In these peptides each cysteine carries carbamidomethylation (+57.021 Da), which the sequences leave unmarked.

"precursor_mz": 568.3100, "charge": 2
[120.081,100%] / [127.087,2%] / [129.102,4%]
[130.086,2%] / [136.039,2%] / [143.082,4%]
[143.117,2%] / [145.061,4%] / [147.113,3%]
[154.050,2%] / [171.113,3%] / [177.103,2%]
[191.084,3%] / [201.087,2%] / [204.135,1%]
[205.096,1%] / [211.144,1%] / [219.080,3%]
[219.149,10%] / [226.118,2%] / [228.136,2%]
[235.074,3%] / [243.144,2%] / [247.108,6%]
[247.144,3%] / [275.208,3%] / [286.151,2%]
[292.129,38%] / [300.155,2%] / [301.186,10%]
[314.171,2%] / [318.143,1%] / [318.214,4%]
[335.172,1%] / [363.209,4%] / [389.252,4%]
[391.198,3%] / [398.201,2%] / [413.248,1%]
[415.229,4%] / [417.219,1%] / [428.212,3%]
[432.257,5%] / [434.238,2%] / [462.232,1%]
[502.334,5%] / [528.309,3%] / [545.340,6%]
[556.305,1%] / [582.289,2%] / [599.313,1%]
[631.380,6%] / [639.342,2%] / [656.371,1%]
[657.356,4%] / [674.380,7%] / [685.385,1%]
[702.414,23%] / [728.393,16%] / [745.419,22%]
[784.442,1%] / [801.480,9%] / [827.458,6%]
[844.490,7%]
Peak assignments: 120.081 is imm F | 129.102 is y1-H2O | 130.086 is y1-NH3 | 143.117 is internal VA-CO | 145.061 is b2 | 147.113 is y1 | 171.113 is internal VA | 177.103 is internal GF-CO | 201.087 is internal AE | 205.096 is internal GF | 219.149 is internal FV-CO | 228.136 is internal LN | 247.144 is internal FV | 286.151 is internal NK(carb) | 292.129 is b3 | 300.155 is internal VAE | 301.186 is y2-NH3 | 314.171 is internal AEL | 318.214 is y2 | 391.198 is b4 | 415.229 is y3-NH3 | 428.212 is internal AELN | 432.257 is y3 | 434.238 is a5 | 462.232 is b5 | 528.309 is y4-NH3 | 545.340 is y4 | 656.371 is y5-H2O | 657.356 is y5-NH3 | 674.380 is y5 | 728.393 is y6-NH3 | 745.419 is y6 | 827.458 is y7-NH3 | 844.490 is y7
Potential peptides:
1. SGFVAELNK(carb)K (0.90)
PTMs: carbamylation on K9
Theoretical neutral mass: 1134.6033 Da
Share of listed intensity explained: 74%
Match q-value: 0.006
Observed mass: 1134.605 Da

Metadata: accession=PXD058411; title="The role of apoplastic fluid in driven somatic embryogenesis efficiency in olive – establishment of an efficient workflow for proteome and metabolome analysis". The sample derives from Olea europaea subsp. europaea. Conditions of this sample: strain: cultivar Galega vulgar, embryogenic line; material: conditioned culture medium (secretome). The protease here was trypsin. Instrument = Orbitrap Exploris 240.